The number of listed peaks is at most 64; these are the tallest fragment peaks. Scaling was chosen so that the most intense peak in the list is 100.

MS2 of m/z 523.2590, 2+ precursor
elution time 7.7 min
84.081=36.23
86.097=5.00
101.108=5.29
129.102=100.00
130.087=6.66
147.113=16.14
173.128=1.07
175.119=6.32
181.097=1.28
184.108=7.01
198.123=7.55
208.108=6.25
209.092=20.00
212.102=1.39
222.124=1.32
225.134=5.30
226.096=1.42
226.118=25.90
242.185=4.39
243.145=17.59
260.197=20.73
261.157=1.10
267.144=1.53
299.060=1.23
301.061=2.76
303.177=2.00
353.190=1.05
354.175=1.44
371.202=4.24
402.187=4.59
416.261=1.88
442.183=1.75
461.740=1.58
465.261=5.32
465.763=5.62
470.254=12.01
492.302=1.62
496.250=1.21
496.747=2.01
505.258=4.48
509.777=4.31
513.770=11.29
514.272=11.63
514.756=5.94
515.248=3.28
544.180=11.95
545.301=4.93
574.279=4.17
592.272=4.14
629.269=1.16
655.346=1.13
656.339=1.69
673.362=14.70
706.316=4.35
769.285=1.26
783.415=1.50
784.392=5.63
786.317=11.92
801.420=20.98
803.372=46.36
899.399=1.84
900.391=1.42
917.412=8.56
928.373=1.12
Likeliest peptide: KNPNGC[+57.0215]DIK
Reliability: almost certain, 99%
Also possible: none close
Modified residues: carbamidomethylation on C6
Molecular formula: C42H72N14O15S
Calculated monoisotopic mass: 1044.5022 Da
Error: +1.2 ppm
Share of listed intensity explained: 63%
Source protein: Chitin-binding type-2 domain-containing protein (100120933, A0A7M7QHH9)
Organism: Nasonia vitripennis
Marked peaks: imm(K-NH3) = 84.081, imm(L/I) = 86.097, a1+ = 101.108, y1-H2O+ = 129.102, y1-NH3+ = 130.087, y1+ = 147.113, b2-H2O+ = 225.134, b2-NH3+ = 226.118, y2-H2O+ = 242.185, b2+ = 243.145, y2+ = 260.197, y7++ = 402.187, PNGC[+57.0215]D internal = 544.180, y5+ = 592.272, y6+ = 706.316, b7-NH3+ = 769.285, b7+ = 786.317, y7+ = 803.372, b8+ = 899.399, y8-NH3+ = 900.391, y8+ = 917.412
Further peaks fit a co-eluting peptide: NKQQELQR (2+), giving y1+ = 175.119, y2+ = 303.177, b3+ = 371.202, y3+ = 416.261, y4+ = 545.301, y5+ = 673.362, y6+ = 801.420

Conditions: The sample derives from Nasonia vitripennis. The proteins were cleaved with trypsin. The instrument was Q Exactive HF.